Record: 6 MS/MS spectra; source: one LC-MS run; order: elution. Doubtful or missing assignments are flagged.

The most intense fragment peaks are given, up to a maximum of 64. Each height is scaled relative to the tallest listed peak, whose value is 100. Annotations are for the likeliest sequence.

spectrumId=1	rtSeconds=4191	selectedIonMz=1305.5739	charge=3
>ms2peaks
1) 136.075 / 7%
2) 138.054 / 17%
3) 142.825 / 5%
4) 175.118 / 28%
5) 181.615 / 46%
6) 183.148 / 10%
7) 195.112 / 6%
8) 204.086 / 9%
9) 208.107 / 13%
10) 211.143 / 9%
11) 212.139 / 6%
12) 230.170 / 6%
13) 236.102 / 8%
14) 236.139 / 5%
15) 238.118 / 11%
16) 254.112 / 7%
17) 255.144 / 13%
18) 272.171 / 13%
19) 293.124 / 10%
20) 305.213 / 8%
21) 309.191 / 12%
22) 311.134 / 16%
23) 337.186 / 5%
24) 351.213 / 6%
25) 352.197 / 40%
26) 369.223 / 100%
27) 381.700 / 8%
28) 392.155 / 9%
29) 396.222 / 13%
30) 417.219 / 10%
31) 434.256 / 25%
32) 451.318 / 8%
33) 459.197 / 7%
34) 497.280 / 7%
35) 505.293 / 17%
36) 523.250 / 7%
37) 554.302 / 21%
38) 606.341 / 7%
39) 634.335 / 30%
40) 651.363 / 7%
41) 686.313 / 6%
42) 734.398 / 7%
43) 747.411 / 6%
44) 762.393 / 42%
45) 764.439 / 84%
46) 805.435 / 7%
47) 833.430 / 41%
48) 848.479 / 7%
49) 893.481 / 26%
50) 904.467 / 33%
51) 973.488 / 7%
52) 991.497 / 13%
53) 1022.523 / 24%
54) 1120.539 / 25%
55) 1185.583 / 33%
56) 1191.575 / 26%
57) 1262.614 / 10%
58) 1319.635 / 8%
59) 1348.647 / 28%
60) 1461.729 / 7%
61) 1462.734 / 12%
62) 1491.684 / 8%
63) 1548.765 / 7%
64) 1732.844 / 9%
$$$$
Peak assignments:
136.08: immonium Y
175.12: y1
183.15: int PL-CO
195.11: int PP
211.14: int PL
255.14: y2-NH3
272.17: y2
305.21: whole tag
351.21: y3-H2O
352.20: y3-NH3
369.22: y3
396.22: int PLGQ
434.26: b1
497.28: y4
505.29: b2
554.30: y5
606.34: a3
634.34: b3
734.40: a4
747.41: y7-NH3
762.39: b4
764.44: y7
805.44: a5
833.43: b5
893.48: y8
904.47: b6
973.49: b7-H2O
991.50: b7
1022.52: y9
1120.54: b8
1185.58: y10
1191.58: b9
1262.61: b10
1319.64: b11
1348.65: y11
1461.73: y12
1462.73: y12 13C
1491.68: b13
1548.77: y13
1732.84: y15
Suggested sequence: [+304.2071]-EAEQAASEAAGGDTT[+79.9663]PGSS[+79.9663]PSSLYYEEPLGQPPR picked at isotope +1
ID confidence: tentative
Other candidates: [+304.2071]-EAEQAASEAAGGDTTPGS[+79.9663]S[+79.9663]PSSLYYEEPLGQPPR picked at isotope +1, speculative; [+304.2071]-EAEQAASEAAGGDT[+79.9663]TPGSS[+79.9663]PSSLYYEEPLGQPPR picked at isotope +1, speculative; [+304.2071]-EAEQAASEAAGGDTT[+79.9663]PGS[+79.9663]SPSSLYYEEPLGQPPR picked at isotope +1, speculative
Localization is not certain.

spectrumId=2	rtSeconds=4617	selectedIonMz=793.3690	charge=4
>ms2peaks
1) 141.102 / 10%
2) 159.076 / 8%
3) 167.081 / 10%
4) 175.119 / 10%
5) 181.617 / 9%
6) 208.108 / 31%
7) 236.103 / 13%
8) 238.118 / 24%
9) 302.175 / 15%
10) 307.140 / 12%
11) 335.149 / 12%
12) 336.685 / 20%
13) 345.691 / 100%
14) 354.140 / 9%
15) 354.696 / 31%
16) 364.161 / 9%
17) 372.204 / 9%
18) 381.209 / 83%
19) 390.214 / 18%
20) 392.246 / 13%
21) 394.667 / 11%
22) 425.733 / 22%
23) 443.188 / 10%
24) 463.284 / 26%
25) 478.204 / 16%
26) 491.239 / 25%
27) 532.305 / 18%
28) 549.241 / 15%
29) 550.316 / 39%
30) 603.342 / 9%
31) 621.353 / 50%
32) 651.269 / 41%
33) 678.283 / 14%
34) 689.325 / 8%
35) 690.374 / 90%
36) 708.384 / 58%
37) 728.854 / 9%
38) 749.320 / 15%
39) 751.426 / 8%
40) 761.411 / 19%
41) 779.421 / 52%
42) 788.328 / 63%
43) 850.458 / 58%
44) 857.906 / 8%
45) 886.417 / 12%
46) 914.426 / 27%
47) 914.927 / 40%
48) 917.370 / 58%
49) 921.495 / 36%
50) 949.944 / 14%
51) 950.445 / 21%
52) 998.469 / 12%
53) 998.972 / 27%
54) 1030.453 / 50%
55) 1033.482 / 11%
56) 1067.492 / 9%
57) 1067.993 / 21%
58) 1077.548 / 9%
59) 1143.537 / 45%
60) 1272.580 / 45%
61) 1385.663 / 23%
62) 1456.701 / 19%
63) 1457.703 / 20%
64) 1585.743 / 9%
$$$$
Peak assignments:
159.08: int AS
175.12: y1
335.15: y2
392.25: b1
394.67: y6 2+
463.28: b2
491.24: y4
532.31: b3-H2O
550.32: b3
603.34: b4-H2O
621.35: b4
651.27: y5
690.37: b5-H2O
708.38: b5
728.85: y12 2+
751.43: a6
761.41: b6-H2O
779.42: b6
788.33: y6
850.46: b7
914.43: y17 2+
914.93: y17 2+ 13C
917.37: y7
921.50: b8
949.94: y18 2+
950.45: y18 2+ 13C
998.47: y19 2+
998.97: y19 2+ 13C
1030.45: y8
1077.55: b10-H3PO4
1143.54: y9
1272.58: b11
1385.66: y11
1456.70: y12
1457.70: y12 13C
Suggested sequence: [+304.2071]-SASASAAASS[+79.9663]PAGGGAEALELLEHC[+57.0215]GVC[+57.0215]R
ID confidence: good
Other candidates: [+304.2071]-SASASAAAS[+79.9663]SPAGGGAEALELLEHC[+57.0215]GVC[+57.0215]R, speculative
Localization is not certain.
Termini: one end was not made by the enzyme
Stretches of unproven order: S9-S10, G13-E17, L19-E20, G26-V27

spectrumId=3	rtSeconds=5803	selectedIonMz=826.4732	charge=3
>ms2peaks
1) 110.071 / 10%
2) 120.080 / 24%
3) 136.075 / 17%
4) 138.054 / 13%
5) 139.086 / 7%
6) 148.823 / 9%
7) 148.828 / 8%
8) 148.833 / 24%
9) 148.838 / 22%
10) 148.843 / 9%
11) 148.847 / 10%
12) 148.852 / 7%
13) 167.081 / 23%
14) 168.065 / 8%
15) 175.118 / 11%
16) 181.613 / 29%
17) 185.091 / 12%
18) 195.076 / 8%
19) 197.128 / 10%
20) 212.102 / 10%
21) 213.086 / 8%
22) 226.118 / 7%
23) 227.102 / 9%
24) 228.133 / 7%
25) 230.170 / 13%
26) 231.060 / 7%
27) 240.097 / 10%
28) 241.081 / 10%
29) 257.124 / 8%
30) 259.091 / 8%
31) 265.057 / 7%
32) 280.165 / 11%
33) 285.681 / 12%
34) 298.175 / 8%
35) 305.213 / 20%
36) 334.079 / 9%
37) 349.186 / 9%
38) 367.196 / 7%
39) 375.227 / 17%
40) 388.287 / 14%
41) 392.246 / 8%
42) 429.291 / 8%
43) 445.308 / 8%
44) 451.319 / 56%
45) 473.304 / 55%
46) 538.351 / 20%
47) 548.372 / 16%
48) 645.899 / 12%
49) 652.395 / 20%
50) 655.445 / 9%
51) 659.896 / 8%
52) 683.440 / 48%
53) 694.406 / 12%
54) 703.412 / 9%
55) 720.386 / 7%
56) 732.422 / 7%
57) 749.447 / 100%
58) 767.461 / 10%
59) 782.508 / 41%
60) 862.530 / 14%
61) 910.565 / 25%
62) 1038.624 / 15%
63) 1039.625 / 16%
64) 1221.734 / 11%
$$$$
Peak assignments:
167.08: int PS-H2O
185.09: int PS
212.10: int PN
228.13: int VQ
257.12: int QQ
265.06: int S[+79.9663]P
280.17: int PSL-H2O
298.18: int PSL
305.21: whole tag
375.23: y4 2+
445.31: a2
451.32: y1
473.30: b2
538.35: y2
652.40: y3
655.45: a4
683.44: b4
732.42: y4-NH3
749.45: y4
782.51: b5
862.53: y5
910.57: b6
1038.62: b7
1039.63: b7 13C
Suggested sequence: [+304.2071]-PAPLVQQLS[+79.9663]PSLLPNSK[+304.2071]
ID confidence: good
Other candidates: [+304.2071]-PAPLVQQLSPS[+79.9663]LLPNSK[+304.2071], speculative
Localization is not certain.
Stretches of unproven order: P1-A2, P3-L4, L8-L12

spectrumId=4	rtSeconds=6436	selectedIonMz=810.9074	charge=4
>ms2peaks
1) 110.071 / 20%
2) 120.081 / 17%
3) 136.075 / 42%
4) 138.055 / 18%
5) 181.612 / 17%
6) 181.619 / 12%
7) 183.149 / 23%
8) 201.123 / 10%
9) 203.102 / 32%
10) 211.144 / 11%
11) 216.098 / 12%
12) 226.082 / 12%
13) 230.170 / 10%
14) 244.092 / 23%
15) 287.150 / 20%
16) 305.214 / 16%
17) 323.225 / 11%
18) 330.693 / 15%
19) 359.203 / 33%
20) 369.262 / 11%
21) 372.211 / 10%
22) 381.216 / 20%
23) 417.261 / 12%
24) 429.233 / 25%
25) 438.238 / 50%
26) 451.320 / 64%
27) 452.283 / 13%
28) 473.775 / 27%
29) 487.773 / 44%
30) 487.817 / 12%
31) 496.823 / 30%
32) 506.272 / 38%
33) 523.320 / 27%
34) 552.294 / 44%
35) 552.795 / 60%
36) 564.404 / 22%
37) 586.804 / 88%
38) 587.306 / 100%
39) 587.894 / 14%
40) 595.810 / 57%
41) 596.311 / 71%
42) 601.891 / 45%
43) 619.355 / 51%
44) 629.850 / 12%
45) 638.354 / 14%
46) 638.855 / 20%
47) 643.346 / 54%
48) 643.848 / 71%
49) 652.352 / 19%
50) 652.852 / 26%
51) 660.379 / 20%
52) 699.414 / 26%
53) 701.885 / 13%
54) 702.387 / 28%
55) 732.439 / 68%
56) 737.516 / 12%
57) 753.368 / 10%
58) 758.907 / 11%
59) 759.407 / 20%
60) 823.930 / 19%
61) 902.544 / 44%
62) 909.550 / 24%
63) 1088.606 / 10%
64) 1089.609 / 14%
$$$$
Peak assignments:
110.07: immonium H
120.08: immonium F
136.08: immonium Y
201.12: int SL
203.10: y2
216.10: int TN
226.08: int NE-H2O
244.09: int NE
305.21: whole tag
330.69: b3 2+
359.20: y3
372.21: b4-H2O 2+
381.22: b4 2+
417.26: int LFR
429.23: b5-H2O 2+
438.24: b5 2+
452.28: b1
487.77: b6 2+
506.27: y4
523.32: b2
552.29: b7 2+
552.80: b7 2+ 13C
586.80: b8-H2O 2+
587.31: b8-H2O 2+ 13C
595.81: b8 2+
596.31: b8 2+ 13C
619.36: y5
643.35: b9-H2O 2+
643.85: b9-H2O 2+ 13C
652.35: b9 2+
652.85: b9 2+ 13C
660.38: b3
701.89: b10 2+
732.44: y6
758.91: b11 2+
902.54: y8
1088.61: y10
Suggested sequence: [+304.2071]-FAHTNVESLVNEYDDNGEGIILFRPS
ID confidence: firm
Termini: one end was not made by the enzyme
Stretches of unproven order: E12-N16, G17-E18, G19-I20, P25-S26

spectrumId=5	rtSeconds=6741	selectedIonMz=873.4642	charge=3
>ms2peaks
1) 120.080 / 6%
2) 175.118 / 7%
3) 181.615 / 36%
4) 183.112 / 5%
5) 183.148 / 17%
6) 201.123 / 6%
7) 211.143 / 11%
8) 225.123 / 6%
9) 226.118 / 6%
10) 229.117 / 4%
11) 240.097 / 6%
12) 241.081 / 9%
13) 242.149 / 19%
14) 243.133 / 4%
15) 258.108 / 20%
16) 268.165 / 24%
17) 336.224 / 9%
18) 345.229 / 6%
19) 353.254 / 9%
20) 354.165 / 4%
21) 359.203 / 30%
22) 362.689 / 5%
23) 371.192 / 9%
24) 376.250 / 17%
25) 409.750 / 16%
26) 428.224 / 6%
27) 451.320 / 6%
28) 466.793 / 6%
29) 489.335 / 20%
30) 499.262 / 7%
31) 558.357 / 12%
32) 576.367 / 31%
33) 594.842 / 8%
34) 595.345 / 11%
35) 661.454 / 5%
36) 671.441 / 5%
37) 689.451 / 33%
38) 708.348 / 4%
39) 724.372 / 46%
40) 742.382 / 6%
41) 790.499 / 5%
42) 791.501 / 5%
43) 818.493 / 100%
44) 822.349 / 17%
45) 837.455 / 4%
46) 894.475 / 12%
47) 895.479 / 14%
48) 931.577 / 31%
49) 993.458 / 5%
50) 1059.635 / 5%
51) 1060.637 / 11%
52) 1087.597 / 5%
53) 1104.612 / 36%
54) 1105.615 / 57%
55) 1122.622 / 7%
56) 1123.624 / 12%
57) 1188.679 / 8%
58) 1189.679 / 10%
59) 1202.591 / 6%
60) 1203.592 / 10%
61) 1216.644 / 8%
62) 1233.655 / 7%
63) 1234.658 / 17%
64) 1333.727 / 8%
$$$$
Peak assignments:
175.12: y1
183.11: int LS-H2O
183.15: int PL-CO
201.12: int LS
211.14: int PL
225.12: int LE-H2O
226.12: int PQ
229.12: int EV
240.10: int QE-H2O
242.15: int LQ
243.13: int LE
258.11: int QE
268.17: int PLG
359.20: y3
362.69: y7-H3PO4 2+
371.19: int ELQ
376.25: b1
428.22: y4-H3PO4
489.34: b2
499.26: y5-H3PO4
558.36: b3-H2O
576.37: b3
661.45: a4
671.44: b4-H2O
689.45: b4
724.37: y7-H3PO4
790.50: a5
791.50: a5 13C
818.49: b5
822.35: y7
837.46: y8-H3PO4
894.48: y9-H3PO4
931.58: b6
1059.64: b7
1104.61: y11-H3PO4
1188.68: b8
1189.68: b8 13C
1202.59: y11
1233.66: y12-H3PO4
Suggested sequence: [+304.2071]-ALSLELQEVEPLGLPQAS[+79.9663]PSR
ID confidence: firm
Termini: one end was not made by the enzyme
Stretches of unproven order: V9-E10, P11-L14, P15-S18, P19-S20

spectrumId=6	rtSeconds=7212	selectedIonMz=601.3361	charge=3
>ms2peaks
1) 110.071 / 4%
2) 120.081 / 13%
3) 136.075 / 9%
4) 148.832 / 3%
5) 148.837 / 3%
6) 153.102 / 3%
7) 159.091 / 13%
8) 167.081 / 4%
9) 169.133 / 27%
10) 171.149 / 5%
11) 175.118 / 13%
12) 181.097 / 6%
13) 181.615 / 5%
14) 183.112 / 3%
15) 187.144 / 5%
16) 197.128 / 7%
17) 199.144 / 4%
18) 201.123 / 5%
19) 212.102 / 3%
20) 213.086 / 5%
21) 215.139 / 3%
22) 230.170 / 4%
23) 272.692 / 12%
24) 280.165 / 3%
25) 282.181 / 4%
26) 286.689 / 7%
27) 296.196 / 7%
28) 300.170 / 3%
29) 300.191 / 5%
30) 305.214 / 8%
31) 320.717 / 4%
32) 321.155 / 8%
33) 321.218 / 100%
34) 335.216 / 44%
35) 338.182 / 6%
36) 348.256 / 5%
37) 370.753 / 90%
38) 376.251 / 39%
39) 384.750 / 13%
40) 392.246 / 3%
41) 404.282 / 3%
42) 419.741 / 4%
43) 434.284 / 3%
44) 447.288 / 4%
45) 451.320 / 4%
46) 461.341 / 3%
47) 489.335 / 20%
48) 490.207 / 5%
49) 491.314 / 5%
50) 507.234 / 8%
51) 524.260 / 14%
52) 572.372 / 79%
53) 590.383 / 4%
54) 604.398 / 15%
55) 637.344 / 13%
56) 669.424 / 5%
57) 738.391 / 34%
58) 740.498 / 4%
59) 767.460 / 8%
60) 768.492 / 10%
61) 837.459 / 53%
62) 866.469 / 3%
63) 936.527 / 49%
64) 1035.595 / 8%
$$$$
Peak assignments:
136.08: immonium Y
159.09: immonium W
169.13: int PV-CO
171.15: int VV-CO
175.12: y1
183.11: int VT-H2O
187.14: int TL-CO
197.13: int PV
199.14: int VV
201.12: int VT
215.14: int TL
282.18: int VVT-H2O
296.20: int PVV
300.17: int LW
300.19: int VVT
305.21: whole tag
321.16: y2-NH3
338.18: y2
348.26: a1
376.25: b1
461.34: a2
489.34: b2
507.23: y3-NH3
524.26: y3
572.37: b3-H3PO4
637.34: y4
669.42: b4-H3PO4
738.39: y5
768.49: b5-H3PO4
837.46: y6
866.47: b5
936.53: y7
1035.60: y8
Suggested sequence: [+304.2071]-ALT[+79.9663]PVVVTLWYR
ID confidence: firm
Termini: one end was not made by the enzyme
Stretches of unproven order: T3-P4

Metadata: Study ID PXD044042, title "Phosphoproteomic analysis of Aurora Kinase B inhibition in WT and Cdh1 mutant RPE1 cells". Sample from Homo sapiens. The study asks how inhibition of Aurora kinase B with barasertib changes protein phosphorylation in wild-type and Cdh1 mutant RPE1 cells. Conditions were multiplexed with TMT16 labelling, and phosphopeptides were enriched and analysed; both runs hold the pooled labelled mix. Recorded for this sample: strain: RPE1; material: cells; tmt mix: wild type and Cdh1 mutant, barasertib and untreated. Digestion was done with trypsin. Tandem mass spectra were obtained on Orbitrap Eclipse by means of HCD fragmentation.